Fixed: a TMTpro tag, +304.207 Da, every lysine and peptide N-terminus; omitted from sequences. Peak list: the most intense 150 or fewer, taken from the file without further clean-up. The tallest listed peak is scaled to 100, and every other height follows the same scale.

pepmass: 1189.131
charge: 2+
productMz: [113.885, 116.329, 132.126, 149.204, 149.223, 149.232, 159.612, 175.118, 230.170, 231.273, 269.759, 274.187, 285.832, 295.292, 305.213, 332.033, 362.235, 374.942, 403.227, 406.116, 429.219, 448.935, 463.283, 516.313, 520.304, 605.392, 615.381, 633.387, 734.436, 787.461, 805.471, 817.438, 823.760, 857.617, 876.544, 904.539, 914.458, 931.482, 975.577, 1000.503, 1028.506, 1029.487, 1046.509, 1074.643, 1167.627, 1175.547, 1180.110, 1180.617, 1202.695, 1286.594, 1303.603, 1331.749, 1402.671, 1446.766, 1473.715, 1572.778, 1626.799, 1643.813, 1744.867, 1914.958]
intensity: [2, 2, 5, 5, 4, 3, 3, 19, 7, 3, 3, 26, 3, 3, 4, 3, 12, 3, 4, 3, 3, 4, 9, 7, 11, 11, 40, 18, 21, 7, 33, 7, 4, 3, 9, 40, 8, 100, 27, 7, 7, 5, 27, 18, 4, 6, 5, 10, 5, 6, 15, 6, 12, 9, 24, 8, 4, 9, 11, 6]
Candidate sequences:
#1 GTGLTAVAVQEDNSDVIEVR [confident]
Mods: only the fixed ones; Formula: C94[13C]7H170N26[15N]2O37; Monoisotopic mass: 2376.2457 Da; Matched intensity: 87%; Bonds covered: 18 of 19; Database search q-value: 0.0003; Residues whose order the peaks leave open: S14-D15
Ion assignments:
ion	m/z
y1 +R	175.118
y2 +V	274.187
y3 +E	403.227
y4 +I	516.313
y5 +V	615.381
y7 +SD	817.438
y8 +N	931.482
y9 +D	1046.509
y10 +E	1175.547
y11 +Q	1303.603
y12 +V	1402.671
y13 +A	1473.715
y14 +V	1572.778
y15 +A	1643.813
y16 +T	1744.867
y18 +GL	1914.958
b1 +G	362.235
b2 +T	463.283
b3 +G	520.304
b4 +L	633.387
b5 +T	734.436
b6 +A	805.471
b7 +V	904.539
b8 +A	975.577
b9 +V	1074.643
b10 +Q	1202.695
b11 +E	1331.749
b12 +D	1446.766
y8-NH3	914.458
y9-H2O	1028.506
y9-NH3	1029.487
y15-NH3	1626.799
b6-H2O	787.461
a4	605.392
a7	876.544
parent-NH3(2+)	1180.617
whole tag	305.213

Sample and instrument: The biological material was derived from Mus musculus. Experimental condition: strain: C57BL/6J; genotype: wild type; mixed in run: ages 6, 15, 24 and 30 months. The digestion used trypsin. Spectra from Orbitrap Fusion Lumos.